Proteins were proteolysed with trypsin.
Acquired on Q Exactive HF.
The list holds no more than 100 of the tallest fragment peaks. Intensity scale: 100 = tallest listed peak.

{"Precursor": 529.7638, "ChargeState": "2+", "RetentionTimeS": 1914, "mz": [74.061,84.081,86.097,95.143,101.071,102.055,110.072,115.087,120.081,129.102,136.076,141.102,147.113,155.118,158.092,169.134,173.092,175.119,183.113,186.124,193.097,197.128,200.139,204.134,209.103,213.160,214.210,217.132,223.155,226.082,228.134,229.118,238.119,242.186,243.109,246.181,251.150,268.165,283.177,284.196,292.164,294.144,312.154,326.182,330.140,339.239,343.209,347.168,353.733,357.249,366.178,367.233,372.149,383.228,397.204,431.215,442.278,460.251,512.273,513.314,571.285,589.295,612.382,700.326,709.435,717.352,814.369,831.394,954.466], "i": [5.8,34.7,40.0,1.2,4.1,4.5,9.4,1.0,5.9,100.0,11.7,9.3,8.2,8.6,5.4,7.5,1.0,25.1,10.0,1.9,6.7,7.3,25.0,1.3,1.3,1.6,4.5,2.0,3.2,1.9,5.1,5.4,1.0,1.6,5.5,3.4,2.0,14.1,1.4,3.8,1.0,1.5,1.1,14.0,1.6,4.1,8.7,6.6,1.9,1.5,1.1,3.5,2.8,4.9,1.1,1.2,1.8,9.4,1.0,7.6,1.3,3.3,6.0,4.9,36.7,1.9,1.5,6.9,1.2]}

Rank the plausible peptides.
- NINQEIGDR (confident)

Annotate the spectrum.
175.12: y1; 347.17: y3; 460.25: y4; 589.30: y5; 717.35: y6; 831.39: y7; 228.13: b2; 158.09: y1-NH3; 330.14: y3-NH3; 571.29: y5-H2O; 700.33: y6-NH3; 814.37: y7-NH3; 200.14: a2; 372.15: int. NQE; 86.10: imm L/I; 101.07: imm Q; 102.06: imm E